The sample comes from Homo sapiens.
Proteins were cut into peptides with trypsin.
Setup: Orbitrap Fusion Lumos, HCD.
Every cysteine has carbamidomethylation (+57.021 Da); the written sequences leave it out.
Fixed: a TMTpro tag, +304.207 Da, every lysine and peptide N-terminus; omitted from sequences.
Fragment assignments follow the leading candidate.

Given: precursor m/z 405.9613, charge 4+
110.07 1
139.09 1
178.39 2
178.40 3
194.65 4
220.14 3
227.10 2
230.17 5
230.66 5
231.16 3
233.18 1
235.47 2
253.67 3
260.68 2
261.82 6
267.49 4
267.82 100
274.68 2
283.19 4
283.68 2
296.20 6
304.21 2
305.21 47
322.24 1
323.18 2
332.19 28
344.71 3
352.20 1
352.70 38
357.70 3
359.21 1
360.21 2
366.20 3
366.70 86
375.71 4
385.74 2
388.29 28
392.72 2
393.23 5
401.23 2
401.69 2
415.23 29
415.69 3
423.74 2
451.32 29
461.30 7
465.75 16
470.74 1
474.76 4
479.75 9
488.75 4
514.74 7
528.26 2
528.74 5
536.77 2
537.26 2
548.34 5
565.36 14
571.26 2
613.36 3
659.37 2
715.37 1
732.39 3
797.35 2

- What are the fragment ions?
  [(231.16, "b1++"), (274.68, "b2++"), (305.21, "intact tag"), (323.18, "b3-H2O++"), (332.19, "b3++"), (366.70, "b4-H3PO4++"), (415.23, "b5-H3PO4++"), (415.69, "b4++"), (451.32, "y1"), (479.75, "b6-H3PO4++"), (528.74, "b6++"), (536.77, "b7-H3PO4++"), (548.34, "y2-NH3"), (565.36, "y2"), (732.39, "b4-H3PO4")]

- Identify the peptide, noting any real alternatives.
  1. RSDS[+79.9663]PENK 98%

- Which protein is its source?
  WW domain-containing adapter protein with coiled-coil (WAC, Q9BTA9), residues 61 to 68.